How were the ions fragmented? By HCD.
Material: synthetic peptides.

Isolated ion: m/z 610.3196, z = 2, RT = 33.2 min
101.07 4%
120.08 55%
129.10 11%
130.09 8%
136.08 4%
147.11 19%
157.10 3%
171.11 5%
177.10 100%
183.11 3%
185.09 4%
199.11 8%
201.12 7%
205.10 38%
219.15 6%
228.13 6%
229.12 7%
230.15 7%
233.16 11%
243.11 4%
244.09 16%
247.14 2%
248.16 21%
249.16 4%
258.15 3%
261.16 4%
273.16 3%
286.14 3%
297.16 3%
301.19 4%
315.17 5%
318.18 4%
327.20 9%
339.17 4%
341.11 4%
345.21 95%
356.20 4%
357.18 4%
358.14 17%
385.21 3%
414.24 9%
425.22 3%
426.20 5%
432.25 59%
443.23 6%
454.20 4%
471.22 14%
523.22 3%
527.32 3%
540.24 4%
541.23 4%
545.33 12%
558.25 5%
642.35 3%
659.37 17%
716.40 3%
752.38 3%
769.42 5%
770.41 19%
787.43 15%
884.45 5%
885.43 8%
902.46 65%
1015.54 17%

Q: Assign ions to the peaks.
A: 147.11 = y1 +K; 248.16 = y2 +T; 345.21 = y3 +P; 432.25 = y4 +S; 545.33 = y5 +L; 659.37 = y6 +N; 787.43 = y7 +Q; 902.46 = y8 +D; 1015.54 = y9 +I; 205.10 = b2 +GF; 318.18 = b3 +I; 129.10 = y1-H2O; 130.09 = y1-NH3; 230.15 = y2-H2O; 327.20 = y3-H2O; 414.24 = y4-H2O; 527.32 = y5-H2O; 642.35 = y6-NH3; 769.42 = y7-H2O; 770.41 = y7-NH3; 385.21 = y7-H2O²⁺; 884.45 = y8-H2O; 885.43 = y8-NH3; 177.10 = a2; 157.10 = internal SP-CO; 171.11 = internal PT-CO; 183.11 = internal LS-H2O; 185.09 = internal SP; 199.11 = internal PT; 201.12 = internal LS; 228.13 = internal NL; 229.12 = internal ID; 233.16 = internal FI-CO; 243.11 = internal QN; 244.09 = internal DQ; 261.16 = internal FI; 286.14 = internal SPT; 297.16 = internal NLS-H2O; 315.17 = internal NLS; 356.20 = internal QNL; 357.18 = internal IDQ; 358.14 = internal DQN; 443.23 = internal QNLS; 471.22 = internal IDQN; 101.07 = immonium Q; 120.08 = immonium F

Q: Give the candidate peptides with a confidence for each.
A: GFIDQNLSPTK 99%

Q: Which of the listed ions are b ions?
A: b2 and b3.